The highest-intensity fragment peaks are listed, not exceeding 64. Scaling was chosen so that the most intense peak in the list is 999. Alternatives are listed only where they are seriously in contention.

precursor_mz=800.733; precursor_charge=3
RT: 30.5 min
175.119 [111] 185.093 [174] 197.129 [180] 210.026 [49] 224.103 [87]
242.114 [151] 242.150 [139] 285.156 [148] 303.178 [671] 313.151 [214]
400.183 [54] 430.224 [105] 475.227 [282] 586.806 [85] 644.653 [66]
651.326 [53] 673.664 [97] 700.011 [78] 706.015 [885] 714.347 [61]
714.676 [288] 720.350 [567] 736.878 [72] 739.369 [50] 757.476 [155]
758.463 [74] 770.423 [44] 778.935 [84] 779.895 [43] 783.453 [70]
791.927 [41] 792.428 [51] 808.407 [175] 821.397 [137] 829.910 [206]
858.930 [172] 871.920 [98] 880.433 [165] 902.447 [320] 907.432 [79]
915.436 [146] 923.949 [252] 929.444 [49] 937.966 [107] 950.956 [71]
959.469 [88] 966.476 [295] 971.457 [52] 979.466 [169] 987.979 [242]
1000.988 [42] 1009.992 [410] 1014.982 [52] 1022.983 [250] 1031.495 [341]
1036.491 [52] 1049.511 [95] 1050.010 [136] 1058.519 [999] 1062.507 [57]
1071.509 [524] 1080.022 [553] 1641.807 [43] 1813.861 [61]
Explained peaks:
303.178	y3
720.350	y21+++
1080.022	y21++
1071.509	y21-NH3++
1031.495	y20++
475.227	y5
923.949	y17++
1022.983	y20-NH3++
987.979	y19++
313.151	int. PSGA
829.910	y15++
197.129	int. VP
185.093	int. PS
979.466	y19-NH3++
880.433	y16++
242.114	int. PSG
915.436	y17-NH3++
242.150	b3
821.397	y15-NH3++
1050.010	b21++ isotope
175.119	y1
430.224	y8++
871.920	y16-NH3++
1049.511	b21++
959.469	y18++
224.103	int. PSG-H2O
586.806	y11++
736.878	y13++
950.956	y18-NH3++
400.183	int. PSGAS
651.326	y12++
971.457	y9-NH3
Assignment: AAVPSGASTGEK[Carbamyl]EAIELRDGDAGR - 0.80 / [Carbamyl]-AAVPSGASTGEKEAIELRDGDAGR - 0.05
Source protein: Enolase (eno, A0A0S4L042)
Position in protein: 35-58
Organism: Candidatus Nitrospira

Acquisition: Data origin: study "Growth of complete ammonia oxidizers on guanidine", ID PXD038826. In terms of species, the sample is from Candidatus Nitrospira inopinata. Proteomics of the comammox bacterium Nitrospira inopinata grown on guanidine or ammonium as sole substrate. The design compares protein expression between the two substrate treatments, with replicate cultures. Cells lysed in urea/thiourea, reduced with DTT, alkylated with iodoacetamide, trypsin digested, desalted on C18 ZipTips; nanoLC-MS on Q Exactive HF, Orbitrap MS 350-1550 m/z at 120,000 resolution. Protein digestion was performed with trypsin. Fragment spectra were generated by HCD and measured on Q Exactive HF.